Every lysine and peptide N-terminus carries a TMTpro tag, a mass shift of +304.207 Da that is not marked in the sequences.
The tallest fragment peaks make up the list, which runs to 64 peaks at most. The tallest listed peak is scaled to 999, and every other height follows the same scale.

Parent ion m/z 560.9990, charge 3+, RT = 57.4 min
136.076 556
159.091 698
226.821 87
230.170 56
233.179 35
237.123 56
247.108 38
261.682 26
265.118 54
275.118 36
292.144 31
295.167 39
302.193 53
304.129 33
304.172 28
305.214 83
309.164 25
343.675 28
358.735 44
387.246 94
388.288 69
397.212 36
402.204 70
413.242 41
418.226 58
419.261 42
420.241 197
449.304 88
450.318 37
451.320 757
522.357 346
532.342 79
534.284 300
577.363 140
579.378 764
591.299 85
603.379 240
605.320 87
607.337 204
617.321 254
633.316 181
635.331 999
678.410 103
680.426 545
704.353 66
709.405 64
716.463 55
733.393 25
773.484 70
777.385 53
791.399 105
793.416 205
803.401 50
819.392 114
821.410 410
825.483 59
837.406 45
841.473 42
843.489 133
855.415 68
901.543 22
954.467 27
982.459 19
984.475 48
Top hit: NLALGAGAEEK
Estimated probability: 90%
Other possibilities: n/a
Mods: only the fixed ones
Theoretical neutral mass: 1679.9703 Da
Bond coverage: 8 of 10
From protein: 3-hydroxy-3-methylglutaryl coenzyme A reductase (Bd1627, Q6MMK1)
Organism: Bdellovibrio bacteriovorus
Observed mass: 1679.975 Da
Order not shown by the fragments: A6-G7
Interpreted peaks: 451.320 y1; 709.405 y3; 419.261 b1; 532.342 b2; 603.379 b3; 716.463 b4; 773.484 b5; 901.543 b7; 305.214 intact tag

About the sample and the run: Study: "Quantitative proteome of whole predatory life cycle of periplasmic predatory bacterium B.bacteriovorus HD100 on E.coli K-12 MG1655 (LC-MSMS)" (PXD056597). Derived from Bdellovibrio bacteriovorus HD100. Sample conditions: strain: HD100 and K-12 MG1655; material: cell pellet; genotype: wild type; medium: Ca/HEPES buffer. Protease for the digest: trypsin. The data come from Orbitrap Fusion Lumos.